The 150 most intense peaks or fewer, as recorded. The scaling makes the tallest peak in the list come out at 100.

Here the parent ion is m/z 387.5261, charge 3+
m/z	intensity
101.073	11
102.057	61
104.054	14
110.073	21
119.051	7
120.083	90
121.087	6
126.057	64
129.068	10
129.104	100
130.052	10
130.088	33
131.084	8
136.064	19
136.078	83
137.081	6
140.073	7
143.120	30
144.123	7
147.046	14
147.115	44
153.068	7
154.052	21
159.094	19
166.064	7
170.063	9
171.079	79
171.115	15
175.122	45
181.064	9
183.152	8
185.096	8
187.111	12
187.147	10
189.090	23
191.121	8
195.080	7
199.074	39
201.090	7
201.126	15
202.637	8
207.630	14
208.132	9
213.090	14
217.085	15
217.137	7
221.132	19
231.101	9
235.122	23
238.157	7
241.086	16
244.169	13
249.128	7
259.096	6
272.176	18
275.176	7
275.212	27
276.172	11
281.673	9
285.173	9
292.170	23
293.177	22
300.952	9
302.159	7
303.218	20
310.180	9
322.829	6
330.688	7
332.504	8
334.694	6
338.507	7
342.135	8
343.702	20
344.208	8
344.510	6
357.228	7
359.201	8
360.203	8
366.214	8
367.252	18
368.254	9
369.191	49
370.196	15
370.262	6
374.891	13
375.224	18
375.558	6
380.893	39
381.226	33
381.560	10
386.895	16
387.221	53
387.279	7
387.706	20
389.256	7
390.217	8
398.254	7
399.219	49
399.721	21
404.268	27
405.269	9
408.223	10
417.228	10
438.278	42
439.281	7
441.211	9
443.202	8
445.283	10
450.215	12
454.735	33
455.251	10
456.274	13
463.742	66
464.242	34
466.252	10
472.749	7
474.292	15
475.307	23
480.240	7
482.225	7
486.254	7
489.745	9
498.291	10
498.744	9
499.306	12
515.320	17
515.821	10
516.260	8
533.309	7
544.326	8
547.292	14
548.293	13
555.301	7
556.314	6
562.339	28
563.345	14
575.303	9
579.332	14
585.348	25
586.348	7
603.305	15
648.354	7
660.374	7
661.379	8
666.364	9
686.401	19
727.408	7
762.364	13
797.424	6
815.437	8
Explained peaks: 147.115 [y1] | 275.212 [y2] | 438.278 [y3] | 585.348 [y4] | 293.177 [y4++] | 686.401 [y5] | 343.702 [y5++] | 815.437 [y6] | 408.223 [y6++] | 472.749 [y7++] | 516.260 [y8++] | 344.510 [y8+++] | 217.085 [b2] | 129.104 [y1-H2O] | 130.088 [y1-NH3] | 334.694 [y5-H2O++] | 797.424 [y6-H2O] | 399.219 [y6-H2O++] | 463.742 [y7-H2O++] | 199.074 [b2-H2O] | 102.057 [a1] | 189.090 [a2] | 120.083 [F immonium] | 136.078 [Y immonium] | 121.087 [F immonium isotope] | 137.081 [Y immonium isotope] | 399.721 [y6-H2O++ isotope] | 439.281 [y3 isotope] | 464.242 [y7-H2O++ isotope] | 586.348 [y4 isotope]
What it could be:
  ESEETFYKK | firm
Modified residues: none; Calculated mass: 1159.5397 Da; Error: +14.4 ppm; Cleavages seen: 8 of 8; Source protein: Uncharacterized protein (CKN69_01465, A0A2R7ZYL4); Organism: Carnobacterium divergens; Order not shown by the fragments: none

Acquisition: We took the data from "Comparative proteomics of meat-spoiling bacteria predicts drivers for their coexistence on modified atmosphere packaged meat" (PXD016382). Recorded for this sample: material: bacterial cells; medium: meat simulation medium; time: exponential growth phase. Proteins were cut into peptides with trypsin. Recorded with HCD fragmentation (instrument: Q Exactive HF-X).